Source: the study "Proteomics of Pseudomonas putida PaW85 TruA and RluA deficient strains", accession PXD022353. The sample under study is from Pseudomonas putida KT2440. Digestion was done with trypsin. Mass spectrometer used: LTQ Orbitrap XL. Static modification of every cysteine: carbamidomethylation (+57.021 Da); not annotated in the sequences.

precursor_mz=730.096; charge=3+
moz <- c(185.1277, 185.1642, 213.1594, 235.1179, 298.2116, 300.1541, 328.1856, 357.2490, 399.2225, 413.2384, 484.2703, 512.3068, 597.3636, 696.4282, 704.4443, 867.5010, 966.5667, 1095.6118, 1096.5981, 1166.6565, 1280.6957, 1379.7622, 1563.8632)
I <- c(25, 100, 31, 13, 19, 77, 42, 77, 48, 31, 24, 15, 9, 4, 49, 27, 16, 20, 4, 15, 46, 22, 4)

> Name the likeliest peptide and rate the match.
VIDALIALVNAEVYPHIPLK
Estimated confidence: 0.98
Other possibilities: none close

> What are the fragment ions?
internal AL 185.13 | a2 185.16 | b2 213.16 | internal PH 235.12 | internal ALI 298.21 | internal IDA 300.15 | b3 328.19 | y3 357.25 | b4 399.22 | internal IDAL 413.24 | b5 512.31 | b7 696.43 | y6 704.44 | y7 867.50 | y8 966.57 | y9 1095.61 | y10 1166.66 | y11 1280.70 | y12 1379.76

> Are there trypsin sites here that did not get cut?
No missed cleavages.

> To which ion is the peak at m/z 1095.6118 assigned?
The peak at m/z 1095.6118 comes from y9, that is, the last 9 residues (EVYPHIPLK), charge 1+.